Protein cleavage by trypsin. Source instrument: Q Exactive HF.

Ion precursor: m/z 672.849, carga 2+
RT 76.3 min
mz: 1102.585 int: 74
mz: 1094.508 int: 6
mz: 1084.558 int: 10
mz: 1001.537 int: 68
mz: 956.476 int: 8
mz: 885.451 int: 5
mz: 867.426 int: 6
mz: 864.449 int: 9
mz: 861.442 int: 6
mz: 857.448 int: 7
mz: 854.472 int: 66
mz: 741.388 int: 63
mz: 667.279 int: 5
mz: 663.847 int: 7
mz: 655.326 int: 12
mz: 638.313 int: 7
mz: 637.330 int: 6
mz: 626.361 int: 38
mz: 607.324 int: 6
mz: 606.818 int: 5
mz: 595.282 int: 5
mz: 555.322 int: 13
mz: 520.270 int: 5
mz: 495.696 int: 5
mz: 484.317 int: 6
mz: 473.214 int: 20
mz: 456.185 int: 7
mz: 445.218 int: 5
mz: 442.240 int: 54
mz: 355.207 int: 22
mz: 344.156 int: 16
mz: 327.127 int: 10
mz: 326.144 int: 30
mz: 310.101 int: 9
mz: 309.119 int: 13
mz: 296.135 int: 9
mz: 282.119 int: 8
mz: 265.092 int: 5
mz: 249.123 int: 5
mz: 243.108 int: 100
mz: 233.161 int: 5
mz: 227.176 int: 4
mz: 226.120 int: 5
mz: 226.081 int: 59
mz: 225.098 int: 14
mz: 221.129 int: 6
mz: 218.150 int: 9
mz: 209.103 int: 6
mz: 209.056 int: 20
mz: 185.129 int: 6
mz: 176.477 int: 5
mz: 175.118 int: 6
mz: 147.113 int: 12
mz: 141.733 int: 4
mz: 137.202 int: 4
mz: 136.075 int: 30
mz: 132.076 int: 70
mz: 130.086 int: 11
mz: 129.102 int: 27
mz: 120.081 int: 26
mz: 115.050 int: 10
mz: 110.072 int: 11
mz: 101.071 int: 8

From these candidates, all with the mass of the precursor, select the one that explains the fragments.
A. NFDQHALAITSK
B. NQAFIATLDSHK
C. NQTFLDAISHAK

NQTFLDAISHAK (C).

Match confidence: near certain
Annotation: 101.071 imm. Q | 110.072 imm. H | 120.081 imm. F | 129.102 y1-H2O | 130.086 y1-NH3 | 147.113 y1 | 185.129 internal AI | 209.103 internal HA | 218.150 y2 | 221.129 internal TF-CO | 225.098 b2-H2O | 226.081 b2-NH3 | 243.108 b2 | 249.123 internal TF | 296.135 internal SHA | 326.144 b3-H2O | 327.127 b3-NH3 | 344.156 b3 | 355.207 y3 | 442.240 y4 | 473.214 b4-H2O | 555.322 y5 | 606.818 y11-H2O++ | 607.324 y11-H2O++ iso1 | 626.361 y6 | 663.847 precursor-H2O++ | 741.388 y7 | 854.472 y8 | 885.451 b8-H2O | 1001.537 y9 | 1102.585 y10